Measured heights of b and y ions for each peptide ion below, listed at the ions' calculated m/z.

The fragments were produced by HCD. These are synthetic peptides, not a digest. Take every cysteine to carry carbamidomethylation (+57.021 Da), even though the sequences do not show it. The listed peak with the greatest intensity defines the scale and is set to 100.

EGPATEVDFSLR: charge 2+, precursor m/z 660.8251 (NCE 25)
175.119, 5 <y1>
187.071, 3 <b2>
284.124, 7 <b3>
288.203, 4 <y2>
355.161, 8 <b4>
375.235, 14 <y3>
456.209, 8 <b5>
483.748, 3 <y8(2+)>
522.303, 19 <y4>
567.793, 100 <y10(2+)>
585.251, 4 <b6>
596.304, 14 <y11(2+)>
637.330, 47 <y5>
684.320, 3 <b7>
736.399, 54 <y6>
799.347, 1 <b8>
865.441, 78 <y7>
966.489, 64 <y8>
1037.526, 13 <y9>
1134.579, 3 <y10>

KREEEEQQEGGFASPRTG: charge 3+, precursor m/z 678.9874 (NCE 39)
215.624, 2 <y4(2+)>
285.203, 5 <b2>
333.188, 2 <y3>
336.669, 2 <b5(2+)>
401.190, 9 <b6(2+)>
430.241, 41 <y4>
465.220, 26 <b7(2+)>
517.273, 45 <y5>
529.249, 6 <b8(2+)>
543.289, 12 <b4>
588.310, 70 <y6>
593.770, 4 <b9(2+)>
622.281, 2 <b10(2+)>
672.331, 25 <b5>
735.378, 23 <y7>
792.400, 36 <y8>
801.374, 43 <b6>
849.421, 100 <y9>
929.432, 29 <b7>
978.464, 40 <y10>
1057.491, 9 <b8>
1106.522, 11 <y11>
1300.576, 3 <b11>

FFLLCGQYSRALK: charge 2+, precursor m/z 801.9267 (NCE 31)
147.113, 14 <y1>
260.197, 7 <y2>
295.144, 100 <b2>
331.234, 3 <y3>
408.228, 62 <b3>
487.335, 4 <y4>
521.312, 7 <b4>
541.774, 14 <y9(2+)>
574.367, 11 <y5>
598.316, 26 <y10(2+)>
636.813, 4 <b10(2+)>
654.858, 37 <y11(2+)>
672.332, 8 <b11(2+)>
681.343, 2 <b5>
728.392, 15 <y12(2+)>
737.430, 17 <y6>
865.489, 7 <y7>
922.510, 52 <y8>
1082.541, 86 <y9>
1195.625, 42 <y10>
1272.619, 3 <b10>
1308.709, 24 <y11>
1343.656, 4 <b11>
1456.741, 8 <b12>